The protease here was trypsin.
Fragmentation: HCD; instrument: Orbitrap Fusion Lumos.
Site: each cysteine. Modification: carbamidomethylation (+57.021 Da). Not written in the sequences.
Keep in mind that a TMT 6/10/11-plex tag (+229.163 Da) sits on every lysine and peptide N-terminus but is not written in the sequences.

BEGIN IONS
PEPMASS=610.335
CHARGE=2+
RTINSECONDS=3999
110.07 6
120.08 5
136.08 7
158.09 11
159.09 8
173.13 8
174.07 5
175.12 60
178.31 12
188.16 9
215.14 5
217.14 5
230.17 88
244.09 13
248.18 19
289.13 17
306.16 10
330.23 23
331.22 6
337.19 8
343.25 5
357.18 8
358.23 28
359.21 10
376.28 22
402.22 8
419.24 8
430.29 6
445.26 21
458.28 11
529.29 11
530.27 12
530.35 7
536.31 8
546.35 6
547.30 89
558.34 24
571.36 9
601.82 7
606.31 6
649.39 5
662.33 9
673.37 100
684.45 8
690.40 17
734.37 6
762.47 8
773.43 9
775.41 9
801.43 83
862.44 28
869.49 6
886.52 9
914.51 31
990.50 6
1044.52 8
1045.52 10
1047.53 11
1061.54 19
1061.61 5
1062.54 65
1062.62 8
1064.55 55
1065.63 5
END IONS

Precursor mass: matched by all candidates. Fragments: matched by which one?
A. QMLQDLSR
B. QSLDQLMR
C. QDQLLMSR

B, that is, QSLDQLMR. b and y ion matches: 3 for A, 13 for B and 3 for C.

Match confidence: 99%
Fragment ions:
158.09 y1-NH3
175.12 y1
230.17 tag ion
244.09 DQ internal
289.13 y2-NH3
306.16 y2
330.23 a1
357.18 LDQ internal
358.23 b1
402.22 y3-NH3
419.24 y3
445.26 b2
529.29 y4-H2O
530.27 y4-NH3
530.35 a3
547.30 y4
558.34 b3
601.82 precursor-NH3++
662.33 y5
673.37 b4
773.43 a5
775.41 y6
801.43 b5
862.44 y7
886.52 a6
914.51 b6